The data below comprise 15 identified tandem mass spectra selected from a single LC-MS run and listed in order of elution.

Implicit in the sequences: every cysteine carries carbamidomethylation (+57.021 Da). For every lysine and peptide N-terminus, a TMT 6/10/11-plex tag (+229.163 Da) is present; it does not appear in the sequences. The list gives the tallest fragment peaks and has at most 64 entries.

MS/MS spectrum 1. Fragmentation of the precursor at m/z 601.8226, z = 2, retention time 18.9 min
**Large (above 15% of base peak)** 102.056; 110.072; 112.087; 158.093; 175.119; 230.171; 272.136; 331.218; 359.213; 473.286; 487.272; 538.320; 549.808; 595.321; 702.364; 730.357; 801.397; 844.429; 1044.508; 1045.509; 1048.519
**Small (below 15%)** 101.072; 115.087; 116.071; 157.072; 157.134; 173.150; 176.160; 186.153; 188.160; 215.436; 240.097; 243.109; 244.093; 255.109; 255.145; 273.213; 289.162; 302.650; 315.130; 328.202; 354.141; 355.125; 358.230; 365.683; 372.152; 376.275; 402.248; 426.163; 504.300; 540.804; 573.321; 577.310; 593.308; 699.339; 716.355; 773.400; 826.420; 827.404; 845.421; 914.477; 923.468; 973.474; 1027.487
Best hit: EQNEALNR, 0.99
Peaks accounted for: 101.072 -> imm. Q, 102.056 -> imm. E, 112.087 -> imm. R-NH3, 158.093 -> y1-NH3, 175.119 -> y1, 230.171 -> intact tag, 243.109 -> internal QN, 244.093 -> internal NE, 272.136 -> y2-NH3, 289.162 -> y2, 315.130 -> internal NEA, 331.218 -> a1, 354.141 -> internal QNE-H2O, 359.213 -> b1, 372.152 -> internal QNE, 402.248 -> y3, 473.286 -> y4, 487.272 -> b2, 573.321 -> a3, 593.308 -> p-NH3++, 699.339 -> y6-NH3, 702.364 -> a4, 730.357 -> b4, 773.400 -> a5, 801.397 -> b5, 826.420 -> y7-H2O, 827.404 -> y7-NH3, 844.429 -> y7, 914.477 -> b6

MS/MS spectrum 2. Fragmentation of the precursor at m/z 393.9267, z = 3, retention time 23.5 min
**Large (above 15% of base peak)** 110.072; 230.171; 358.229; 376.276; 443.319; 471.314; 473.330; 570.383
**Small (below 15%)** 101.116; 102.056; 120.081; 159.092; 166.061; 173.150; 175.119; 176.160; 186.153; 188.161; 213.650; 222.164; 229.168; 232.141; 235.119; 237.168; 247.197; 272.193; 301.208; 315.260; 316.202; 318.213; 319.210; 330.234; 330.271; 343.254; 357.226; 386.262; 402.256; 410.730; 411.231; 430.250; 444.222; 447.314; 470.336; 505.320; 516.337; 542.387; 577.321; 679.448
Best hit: GALVHPK, 0.90
Peaks accounted for: 110.072 -> imm. H, 230.171 -> intact tag, 235.119 -> internal HP, 237.168 -> y2++, 330.234 -> a2, 358.229 -> b2, 376.276 -> y1, 443.319 -> a3, 471.314 -> b3, 473.330 -> y2, 542.387 -> a4, 570.383 -> b4

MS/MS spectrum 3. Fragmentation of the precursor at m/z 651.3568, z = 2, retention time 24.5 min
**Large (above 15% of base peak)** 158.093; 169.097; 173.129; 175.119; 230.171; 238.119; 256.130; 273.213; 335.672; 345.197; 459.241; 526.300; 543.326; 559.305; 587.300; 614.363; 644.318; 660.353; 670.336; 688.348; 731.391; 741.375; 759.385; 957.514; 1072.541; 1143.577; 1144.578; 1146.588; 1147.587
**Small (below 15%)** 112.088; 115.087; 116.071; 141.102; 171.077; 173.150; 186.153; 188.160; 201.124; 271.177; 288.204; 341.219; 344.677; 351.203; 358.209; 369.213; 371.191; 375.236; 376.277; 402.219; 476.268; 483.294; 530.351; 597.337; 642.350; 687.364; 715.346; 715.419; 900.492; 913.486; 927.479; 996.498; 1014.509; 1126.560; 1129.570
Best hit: DGGQTAPASIR, 0.99
Peaks accounted for: 112.088 -> imm. R-NH3, 141.102 -> internal AP-CO, 158.093 -> y1-NH3, 169.097 -> internal AP, 173.129 -> internal SI-CO, 175.119 -> y1, 201.124 -> internal SI, 230.171 -> intact tag, 238.119 -> internal PAS-H2O, 256.130 -> internal PAS, 271.177 -> y2-NH3, 288.204 -> y2, 345.197 -> b1, 358.209 -> y7++, 369.213 -> internal PASI, 375.236 -> y3, 402.219 -> b2, 459.241 -> b3, 526.300 -> y5-NH3, 543.326 -> y5, 559.305 -> a4, 587.300 -> b4, 597.337 -> y6-NH3, 614.363 -> y6, 642.350 -> p-H2O++, 660.353 -> a5, 670.336 -> b5-H2O, 688.348 -> b5, 731.391 -> a6, 741.375 -> b6-H2O, 759.385 -> b6, 900.492 -> y9, 927.479 -> b8, 957.514 -> y10, 996.498 -> b9-H2O, 1014.509 -> b9

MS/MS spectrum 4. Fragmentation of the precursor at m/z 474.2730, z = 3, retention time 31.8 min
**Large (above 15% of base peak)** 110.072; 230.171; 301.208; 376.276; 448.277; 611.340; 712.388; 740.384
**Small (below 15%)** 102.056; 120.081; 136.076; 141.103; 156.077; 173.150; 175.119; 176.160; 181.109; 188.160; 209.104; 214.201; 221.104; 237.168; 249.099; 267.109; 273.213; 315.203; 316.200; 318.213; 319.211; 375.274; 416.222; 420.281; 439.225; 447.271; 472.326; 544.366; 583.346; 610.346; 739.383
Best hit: AFYEHAPK, 0.99
Peaks accounted for: 102.056 -> imm. E, 110.072 -> imm. H, 120.081 -> imm. F, 136.076 -> imm. Y, 181.109 -> internal HA-CO, 209.104 -> internal HA, 230.171 -> intact tag, 237.168 -> y2++, 249.099 -> internal EH-H2O, 267.109 -> internal EH, 273.213 -> a1, 301.208 -> b1, 376.276 -> y1, 420.281 -> a2, 439.225 -> b5++, 448.277 -> b2, 544.366 -> y3, 583.346 -> a3, 611.340 -> b3, 712.388 -> a4, 740.384 -> b4

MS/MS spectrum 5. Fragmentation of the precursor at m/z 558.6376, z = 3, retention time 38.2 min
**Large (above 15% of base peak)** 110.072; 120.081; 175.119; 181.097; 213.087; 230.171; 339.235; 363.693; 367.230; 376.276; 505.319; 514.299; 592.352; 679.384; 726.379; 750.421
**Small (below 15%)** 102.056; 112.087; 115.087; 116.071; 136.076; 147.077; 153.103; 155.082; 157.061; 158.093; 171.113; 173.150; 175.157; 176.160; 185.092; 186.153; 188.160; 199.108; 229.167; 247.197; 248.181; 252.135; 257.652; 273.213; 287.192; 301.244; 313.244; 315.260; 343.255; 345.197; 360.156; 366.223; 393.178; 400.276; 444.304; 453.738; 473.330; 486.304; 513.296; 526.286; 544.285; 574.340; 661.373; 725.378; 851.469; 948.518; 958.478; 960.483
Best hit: HFPDPTASSEK, 0.99
Peaks accounted for: 102.056 -> imm. E, 110.072 -> imm. H, 120.081 -> imm. F, 171.113 -> internal PT-CO, 181.097 -> internal PT-H2O, 185.092 -> internal PD-CO, 199.108 -> internal PT, 213.087 -> internal PD, 230.171 -> intact tag, 257.652 -> b2++, 339.235 -> a1, 360.156 -> internal FPD, 363.693 -> b4++, 367.230 -> b1, 376.276 -> y1, 453.738 -> b6-H2O++, 486.304 -> a2, 505.319 -> y2, 514.299 -> b2, 574.340 -> y3-H2O, 592.352 -> y3, 661.373 -> y4-H2O, 679.384 -> y4, 726.379 -> b4, 750.421 -> y5, 851.469 -> y6, 948.518 -> y7

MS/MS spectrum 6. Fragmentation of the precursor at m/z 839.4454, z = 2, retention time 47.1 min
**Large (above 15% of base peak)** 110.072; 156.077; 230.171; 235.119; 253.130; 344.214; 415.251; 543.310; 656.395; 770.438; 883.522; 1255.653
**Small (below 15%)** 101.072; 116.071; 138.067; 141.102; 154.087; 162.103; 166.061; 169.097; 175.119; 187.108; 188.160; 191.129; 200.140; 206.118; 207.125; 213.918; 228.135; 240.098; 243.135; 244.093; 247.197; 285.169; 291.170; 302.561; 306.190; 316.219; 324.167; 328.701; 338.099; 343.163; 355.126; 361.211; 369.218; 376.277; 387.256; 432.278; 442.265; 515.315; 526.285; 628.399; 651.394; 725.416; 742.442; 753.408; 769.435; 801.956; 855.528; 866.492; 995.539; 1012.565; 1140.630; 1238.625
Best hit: NAQLNIEQDVAPH, 0.99
Peaks accounted for: 101.072 -> imm. Q, 110.072 -> imm. H, 138.067 -> y1-H2O, 141.102 -> internal AP-CO, 156.077 -> y1, 169.097 -> internal AP, 200.140 -> internal LN-CO, 228.135 -> internal LN, 230.171 -> intact tag, 235.119 -> y2-H2O, 243.135 -> internal IE, 244.093 -> internal QD, 253.130 -> y2, 316.219 -> a1, 324.167 -> y3, 343.163 -> internal QDV, 344.214 -> b1, 387.256 -> a2, 415.251 -> b2, 515.315 -> a3, 526.285 -> b3-NH3, 543.310 -> b3, 628.399 -> a4, 656.395 -> b4, 742.442 -> a5, 753.408 -> b5-NH3, 770.438 -> b5, 855.528 -> a6, 866.492 -> b6-NH3, 883.522 -> b6, 995.539 -> b7-NH3, 1012.565 -> b7, 1140.630 -> b8, 1238.625 -> b9-NH3, 1255.653 -> b9

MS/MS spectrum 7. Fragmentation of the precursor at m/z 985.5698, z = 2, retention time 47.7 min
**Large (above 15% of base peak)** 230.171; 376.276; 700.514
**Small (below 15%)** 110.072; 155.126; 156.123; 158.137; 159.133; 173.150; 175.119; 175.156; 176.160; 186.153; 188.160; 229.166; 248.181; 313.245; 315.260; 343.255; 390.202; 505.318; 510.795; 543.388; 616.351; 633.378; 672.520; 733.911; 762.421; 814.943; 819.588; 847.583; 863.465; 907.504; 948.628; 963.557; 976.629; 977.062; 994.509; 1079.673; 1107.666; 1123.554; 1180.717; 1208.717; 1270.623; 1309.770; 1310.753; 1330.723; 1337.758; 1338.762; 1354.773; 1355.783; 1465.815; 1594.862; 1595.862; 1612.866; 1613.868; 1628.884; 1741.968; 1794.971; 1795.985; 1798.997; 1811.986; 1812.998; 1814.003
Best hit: LKFEMTEQEK, 0.99
Peaks accounted for: 230.171 -> intact tag, 315.260 -> a1, 343.255 -> b1, 376.276 -> y1, 505.318 -> y2, 616.351 -> y3-NH3, 633.378 -> y3, 672.520 -> a2, 700.514 -> b2, 762.421 -> y4, 819.588 -> a3, 847.583 -> b3, 863.465 -> y5, 948.628 -> a4, 976.629 -> b4, 977.062 -> p-NH3++, 994.509 -> y6, 1079.673 -> a5, 1107.666 -> b5, 1123.554 -> y7, 1180.717 -> a6, 1208.717 -> b6, 1270.623 -> y8, 1309.770 -> a7, 1337.758 -> b7, 1338.762 -> b7 13C, 1465.815 -> b8, 1594.862 -> b9, 1595.862 -> b9 13C

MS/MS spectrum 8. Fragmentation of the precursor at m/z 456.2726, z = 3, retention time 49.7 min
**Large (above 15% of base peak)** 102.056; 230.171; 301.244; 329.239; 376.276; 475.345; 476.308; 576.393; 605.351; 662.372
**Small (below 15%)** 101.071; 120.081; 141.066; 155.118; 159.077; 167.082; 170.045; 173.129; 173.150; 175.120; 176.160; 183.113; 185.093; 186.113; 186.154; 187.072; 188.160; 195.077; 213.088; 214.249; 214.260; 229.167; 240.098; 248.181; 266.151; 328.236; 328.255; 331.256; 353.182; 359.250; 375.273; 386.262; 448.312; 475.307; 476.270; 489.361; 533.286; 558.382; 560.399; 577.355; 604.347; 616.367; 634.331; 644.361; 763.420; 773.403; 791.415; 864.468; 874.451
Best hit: VFEGETVK, 0.99
Peaks accounted for: 102.056 -> imm. E, 120.081 -> imm. F, 159.077 -> internal EG-CO, 187.072 -> internal EG, 230.171 -> intact tag, 301.244 -> a1, 329.239 -> b1, 359.250 -> y1-NH3, 376.276 -> y1, 448.312 -> a2, 475.345 -> y2, 476.308 -> b2, 558.382 -> y3-H2O, 576.393 -> y3, 577.355 -> a3, 605.351 -> b3, 644.361 -> b4-H2O, 662.372 -> b4, 763.420 -> a5, 773.403 -> b5-H2O, 791.415 -> b5, 874.451 -> b6-H2O

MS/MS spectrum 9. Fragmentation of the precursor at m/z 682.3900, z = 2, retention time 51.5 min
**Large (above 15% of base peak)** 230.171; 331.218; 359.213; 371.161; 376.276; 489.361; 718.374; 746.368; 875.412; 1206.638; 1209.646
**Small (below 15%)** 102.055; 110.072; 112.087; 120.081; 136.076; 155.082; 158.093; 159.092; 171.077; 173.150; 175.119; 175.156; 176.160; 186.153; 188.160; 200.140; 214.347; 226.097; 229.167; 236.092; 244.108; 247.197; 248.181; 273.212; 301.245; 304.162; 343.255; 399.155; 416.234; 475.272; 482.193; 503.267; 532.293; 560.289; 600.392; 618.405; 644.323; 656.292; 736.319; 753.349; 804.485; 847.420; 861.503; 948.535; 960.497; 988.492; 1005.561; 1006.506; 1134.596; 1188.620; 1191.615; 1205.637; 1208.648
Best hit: EGSGWELK, 0.99
Peaks accounted for: 102.055 -> imm. E, 159.092 -> imm. W, 230.171 -> intact tag, 331.218 -> a1, 359.213 -> b1, 376.276 -> y1, 416.234 -> b2, 475.272 -> a3, 489.361 -> y2, 503.267 -> b3, 532.293 -> a4, 560.289 -> b4, 600.392 -> y3-H2O, 618.405 -> y3, 718.374 -> a5, 746.368 -> b5, 804.485 -> y4, 847.420 -> a6, 861.503 -> y5, 875.412 -> b6, 948.535 -> y6, 960.497 -> a7, 988.492 -> b7, 1005.561 -> y7

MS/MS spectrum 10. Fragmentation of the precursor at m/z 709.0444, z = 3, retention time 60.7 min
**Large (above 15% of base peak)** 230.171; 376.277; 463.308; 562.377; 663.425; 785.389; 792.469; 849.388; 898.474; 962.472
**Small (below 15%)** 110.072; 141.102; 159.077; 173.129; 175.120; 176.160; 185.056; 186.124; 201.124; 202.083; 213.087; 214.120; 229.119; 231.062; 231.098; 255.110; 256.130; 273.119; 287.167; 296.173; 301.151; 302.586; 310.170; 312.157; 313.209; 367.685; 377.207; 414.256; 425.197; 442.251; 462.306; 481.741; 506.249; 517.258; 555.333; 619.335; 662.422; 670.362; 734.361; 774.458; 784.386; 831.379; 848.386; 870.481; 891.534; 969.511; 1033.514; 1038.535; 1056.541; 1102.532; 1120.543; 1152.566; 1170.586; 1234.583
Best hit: M(+15.99)EIDDLASNVETVSK, 0.99
Peaks accounted for: 159.077 -> internal AS, 173.129 -> internal TV-CO, 186.124 -> internal NV-CO, 201.124 -> internal TV, 202.083 -> internal SN, 213.087 -> internal ET-H2O, 214.120 -> internal NV, 229.119 -> internal ID, 230.171 -> intact tag, 231.062 -> internal DD, 231.098 -> internal ET, 255.110 -> internal ASN-H2O, 273.119 -> internal ASN, 301.151 -> internal SNV, 376.277 -> y1, 377.207 -> b1, 442.251 -> b2-CH4SO, 463.308 -> y2, 506.249 -> b2, 555.333 -> b3-CH4SO, 562.377 -> y3, 619.335 -> b3, 663.425 -> y4, 670.362 -> b4-CH4SO, 734.361 -> b4, 774.458 -> y5-H2O, 785.389 -> b5-CH4SO, 792.469 -> y5, 831.379 -> b5-H2O, 849.388 -> b5, 891.534 -> y6, 898.474 -> b6-CH4SO, 962.472 -> b6, 969.511 -> b7-CH4SO, 1033.514 -> b7, 1056.541 -> b8-CH4SO, 1102.532 -> b8-H2O, 1120.543 -> b8, 1170.586 -> b9-CH4SO, 1234.583 -> b9

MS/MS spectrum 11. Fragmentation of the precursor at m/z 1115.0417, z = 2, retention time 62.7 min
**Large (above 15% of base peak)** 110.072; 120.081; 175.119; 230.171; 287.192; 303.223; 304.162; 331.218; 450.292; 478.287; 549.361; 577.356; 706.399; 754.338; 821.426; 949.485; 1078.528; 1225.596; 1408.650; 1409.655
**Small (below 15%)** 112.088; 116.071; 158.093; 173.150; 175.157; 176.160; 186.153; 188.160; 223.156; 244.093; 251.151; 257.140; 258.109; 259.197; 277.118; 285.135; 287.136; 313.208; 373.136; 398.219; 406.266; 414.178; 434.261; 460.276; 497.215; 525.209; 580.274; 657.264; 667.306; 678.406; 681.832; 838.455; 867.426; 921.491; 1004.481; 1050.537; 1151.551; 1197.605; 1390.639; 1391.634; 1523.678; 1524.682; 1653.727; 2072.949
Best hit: TFVEDQEFHISSFEER, 0.99
Peaks accounted for: 110.072 -> imm. H, 112.088 -> imm. R-NH3, 120.081 -> imm. F, 158.093 -> y1-NH3, 175.119 -> y1, 223.156 -> internal HI-CO, 230.171 -> intact tag, 244.093 -> internal DQ, 251.151 -> internal HI, 257.140 -> internal FH-CO, 258.109 -> internal QE, 277.118 -> internal EF, 285.135 -> internal FH, 287.136 -> y2-NH3, 303.223 -> a1, 304.162 -> y2, 331.218 -> b1, 373.136 -> internal EDQ, 398.219 -> internal FHI, 414.178 -> internal EFH, 450.292 -> a2, 460.276 -> b2-H2O, 478.287 -> b2, 549.361 -> a3, 577.356 -> b3, 580.274 -> y4, 667.306 -> y5, 678.406 -> a4, 681.832 -> b9++, 706.399 -> b4, 754.338 -> y6, 821.426 -> b5, 867.426 -> y7, 921.491 -> a6, 949.485 -> b6, 1004.481 -> y8, 1050.537 -> a7, 1078.528 -> b7, 1151.551 -> y9, 1197.605 -> a8, 1225.596 -> b8, 1390.639 -> y11-H2O, 1391.634 -> y11-NH3, 1408.650 -> y11, 1409.655 -> y11 13C, 1523.678 -> y12, 1524.682 -> y12 13C

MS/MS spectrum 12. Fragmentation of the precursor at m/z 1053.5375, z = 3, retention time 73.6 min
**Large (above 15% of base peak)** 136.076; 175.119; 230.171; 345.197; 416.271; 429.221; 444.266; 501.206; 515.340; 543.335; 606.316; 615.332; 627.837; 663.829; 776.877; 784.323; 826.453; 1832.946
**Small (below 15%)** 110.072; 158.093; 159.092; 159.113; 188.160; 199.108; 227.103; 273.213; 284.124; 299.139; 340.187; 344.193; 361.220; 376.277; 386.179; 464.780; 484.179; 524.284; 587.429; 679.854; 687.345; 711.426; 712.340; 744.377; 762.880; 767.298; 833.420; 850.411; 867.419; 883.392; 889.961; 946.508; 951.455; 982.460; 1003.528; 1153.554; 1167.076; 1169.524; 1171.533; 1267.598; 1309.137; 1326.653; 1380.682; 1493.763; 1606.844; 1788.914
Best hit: DVVPADNRDDPEIILNTTTYYYSVR, 0.99
Peaks accounted for: 136.076 -> imm. Y, 158.093 -> y1-NH3, 175.119 -> y1, 199.108 -> internal PE-CO, 227.103 -> internal PE, 230.171 -> intact tag, 284.124 -> internal PAD, 340.187 -> internal PEI, 344.193 -> y3-NH3, 345.197 -> b1, 361.220 -> y3, 386.179 -> internal DNR, 416.271 -> a2, 444.266 -> b2, 501.206 -> internal DNRD, 515.340 -> a3, 524.284 -> y4, 543.335 -> b3, 606.316 -> b9++, 663.829 -> b10++, 687.345 -> y5, 711.426 -> b5, 776.877 -> b12++, 826.453 -> b6, 833.420 -> b13++, 850.411 -> y6, 889.961 -> b14++, 946.508 -> b15++, 951.455 -> y7, 1003.528 -> b16++, 1153.554 -> y9, 1167.076 -> y19++, 1267.598 -> y10, 1326.653 -> b10, 1380.682 -> y11, 1493.763 -> y12, 1606.844 -> y13, 1832.946 -> y15

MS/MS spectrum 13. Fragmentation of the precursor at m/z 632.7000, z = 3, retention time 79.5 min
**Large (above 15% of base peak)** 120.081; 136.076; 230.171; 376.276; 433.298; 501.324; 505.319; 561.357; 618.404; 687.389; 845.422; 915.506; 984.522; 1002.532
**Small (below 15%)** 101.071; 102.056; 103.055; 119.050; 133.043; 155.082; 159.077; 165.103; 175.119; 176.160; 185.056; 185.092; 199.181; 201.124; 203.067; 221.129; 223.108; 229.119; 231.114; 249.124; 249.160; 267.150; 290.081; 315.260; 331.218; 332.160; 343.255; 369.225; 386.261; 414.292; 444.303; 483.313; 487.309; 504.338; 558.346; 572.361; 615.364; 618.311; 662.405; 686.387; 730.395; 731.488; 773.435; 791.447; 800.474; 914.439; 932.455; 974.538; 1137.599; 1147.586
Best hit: LASADIDSYLLEK, 0.99
Peaks accounted for: 102.056 -> imm. E, 136.076 -> imm. Y, 159.077 -> internal AS, 185.056 -> internal DS-H2O, 201.124 -> internal DI-CO, 203.067 -> internal DS, 229.119 -> internal DI, 230.171 -> intact tag, 315.260 -> a1, 343.255 -> b1, 376.276 -> y1, 414.292 -> b2, 483.313 -> b3-H2O, 487.309 -> y2-H2O, 501.324 -> b3, 505.319 -> y2, 572.361 -> b4, 618.404 -> y3, 687.389 -> b5, 731.488 -> y4, 800.474 -> b6, 915.506 -> b7, 974.538 -> a8, 984.522 -> b8-H2O, 1002.532 -> b8, 1147.586 -> b9-H2O

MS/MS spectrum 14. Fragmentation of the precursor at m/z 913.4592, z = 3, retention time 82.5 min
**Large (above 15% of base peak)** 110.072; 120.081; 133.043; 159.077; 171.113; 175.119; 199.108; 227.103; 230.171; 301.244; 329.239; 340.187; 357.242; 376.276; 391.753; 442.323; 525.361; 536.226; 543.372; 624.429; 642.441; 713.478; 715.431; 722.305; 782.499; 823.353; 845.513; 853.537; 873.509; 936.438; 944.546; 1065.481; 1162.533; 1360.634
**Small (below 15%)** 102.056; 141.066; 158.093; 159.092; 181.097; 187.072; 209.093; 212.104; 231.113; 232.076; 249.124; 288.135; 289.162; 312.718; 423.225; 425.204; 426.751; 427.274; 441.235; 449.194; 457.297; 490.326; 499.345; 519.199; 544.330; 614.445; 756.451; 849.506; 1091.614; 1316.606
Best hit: VLTVACAFTGEPTPEITWSCGGR, 0.99
Peaks accounted for: 102.056 -> imm. E, 120.081 -> imm. F, 133.043 -> imm. C(cam), 141.066 -> internal TG-H2O, 158.093 -> y1-NH3, 159.077 -> internal TG, 159.092 -> imm. W, 171.113 -> internal VA, 175.119 -> y1, 181.097 -> internal PT-H2O, 187.072 -> internal GE, 199.108 -> internal PT, 209.093 -> internal EP-H2O, 227.103 -> internal EP, 230.171 -> intact tag, 231.113 -> internal FT-H2O, 232.076 -> internal AC, 249.124 -> internal FT, 288.135 -> internal TW, 289.162 -> y3, 301.244 -> a1, 329.239 -> b1, 340.187 -> internal PEI, 425.204 -> internal EPTP, 441.235 -> internal TPEI, 442.323 -> b2, 449.194 -> y4, 519.199 -> y5-NH3, 525.361 -> b3-H2O, 536.226 -> y5, 543.372 -> b3, 614.445 -> a4, 624.429 -> b4-H2O, 642.441 -> b4, 713.478 -> b5, 722.305 -> y6, 823.353 -> y7, 845.513 -> a6, 873.509 -> b6, 936.438 -> y8, 944.546 -> b7, 1065.481 -> y9, 1091.614 -> b8, 1162.533 -> y10, 1360.634 -> y12

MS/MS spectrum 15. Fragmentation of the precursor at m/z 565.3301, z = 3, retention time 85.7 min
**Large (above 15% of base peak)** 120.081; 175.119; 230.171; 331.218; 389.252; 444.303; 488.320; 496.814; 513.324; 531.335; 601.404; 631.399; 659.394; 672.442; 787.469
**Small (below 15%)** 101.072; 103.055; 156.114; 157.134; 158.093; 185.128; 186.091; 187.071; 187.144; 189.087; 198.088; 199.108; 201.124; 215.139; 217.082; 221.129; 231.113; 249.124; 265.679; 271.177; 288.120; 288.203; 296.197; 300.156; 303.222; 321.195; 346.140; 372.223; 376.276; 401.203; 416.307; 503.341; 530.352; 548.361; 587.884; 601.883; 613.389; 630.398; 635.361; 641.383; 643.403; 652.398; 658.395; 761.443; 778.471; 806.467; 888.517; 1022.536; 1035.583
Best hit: TLSQFTDALVTIR, 0.99
Peaks accounted for: 101.072 -> imm. Q, 120.081 -> imm. F, 157.134 -> internal AL-CO, 158.093 -> y1-NH3, 175.119 -> y1, 185.128 -> internal AL, 187.071 -> internal DA, 187.144 -> internal TI-CO, 189.087 -> internal TD-CO, 201.124 -> internal LS, 215.139 -> internal TI, 217.082 -> internal TD, 221.129 -> internal FT-CO, 230.171 -> intact tag, 231.113 -> internal FT-H2O, 249.124 -> internal FT, 271.177 -> y2-NH3, 288.120 -> internal TDA, 288.203 -> y2, 300.156 -> internal DAL, 303.222 -> a1, 331.218 -> b1, 372.223 -> y3-NH3, 389.252 -> y3, 401.203 -> internal TDAL, 416.307 -> a2, 444.303 -> b2, 488.320 -> y4, 503.341 -> a3, 513.324 -> b3-H2O, 531.335 -> b3, 601.404 -> y5, 631.399 -> a4, 641.383 -> b4-H2O, 659.394 -> b4, 672.442 -> y6, 778.471 -> a5, 787.469 -> y7, 806.467 -> b5, 888.517 -> y8, 1022.536 -> b7, 1035.583 -> y9

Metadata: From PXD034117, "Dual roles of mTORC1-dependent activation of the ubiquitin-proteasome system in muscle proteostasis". The specimen is from Mus musculus. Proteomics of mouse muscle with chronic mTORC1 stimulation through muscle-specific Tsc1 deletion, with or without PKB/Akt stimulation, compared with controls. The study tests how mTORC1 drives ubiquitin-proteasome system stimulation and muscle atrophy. Sample conditions: material: skeletal muscle. Protease: trypsin. The spectra were recorded on Q Exactive HF.